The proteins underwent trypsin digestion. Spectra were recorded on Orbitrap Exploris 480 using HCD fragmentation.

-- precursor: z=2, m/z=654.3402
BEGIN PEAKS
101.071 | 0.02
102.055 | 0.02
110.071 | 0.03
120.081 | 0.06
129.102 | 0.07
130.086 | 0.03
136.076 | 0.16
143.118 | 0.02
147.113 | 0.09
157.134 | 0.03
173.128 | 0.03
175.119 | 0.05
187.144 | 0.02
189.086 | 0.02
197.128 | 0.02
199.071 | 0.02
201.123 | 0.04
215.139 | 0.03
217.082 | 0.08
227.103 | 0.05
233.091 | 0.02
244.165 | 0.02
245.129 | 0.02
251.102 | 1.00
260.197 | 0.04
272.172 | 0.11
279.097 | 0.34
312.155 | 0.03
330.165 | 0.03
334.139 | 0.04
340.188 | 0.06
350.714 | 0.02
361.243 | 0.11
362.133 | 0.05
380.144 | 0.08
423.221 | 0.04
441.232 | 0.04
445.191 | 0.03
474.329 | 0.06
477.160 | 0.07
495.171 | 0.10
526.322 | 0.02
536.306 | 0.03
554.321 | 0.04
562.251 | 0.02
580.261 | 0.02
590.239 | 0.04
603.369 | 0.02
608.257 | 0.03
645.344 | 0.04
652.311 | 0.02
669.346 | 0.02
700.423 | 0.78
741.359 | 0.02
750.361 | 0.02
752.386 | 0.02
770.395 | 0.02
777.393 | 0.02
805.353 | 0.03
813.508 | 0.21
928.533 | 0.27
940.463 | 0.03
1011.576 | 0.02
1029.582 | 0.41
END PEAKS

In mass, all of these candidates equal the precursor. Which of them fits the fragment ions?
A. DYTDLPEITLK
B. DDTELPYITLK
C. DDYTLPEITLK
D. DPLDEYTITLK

A (DYTDLPEITLK).

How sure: near certain, 99%
Peak identities: 251.102 a2, 700.423 y6, 1029.582 y9, 279.097 b2, 928.533 y8, 813.508 y7, 136.076 imm Y, 361.243 y3, 495.171 b4, 147.113 y1, 380.144 b3, 217.082 internal-TD, 129.102 y1-H2O, 477.160 b4-H2O, 474.329 y4, 340.188 internal-LPE, 227.103 internal-PE, 362.133 b3-H2O, 554.321 internal-PEITL, 441.232 internal-PEIT, 260.197 y2, 330.165 internal-TDL, 608.257 b5, 130.086 y1-NH3, 215.139 internal-IT, 312.155 internal-TDL-H2O, 1011.576 y9-H2O, 350.714 y6++, 603.369 y5, 199.071 internal-TD-H2O, 580.261 a5, 102.055 imm E, 187.144 internal-IT-CO, 197.128 internal-IT-H2O, 189.086 internal-TD-CO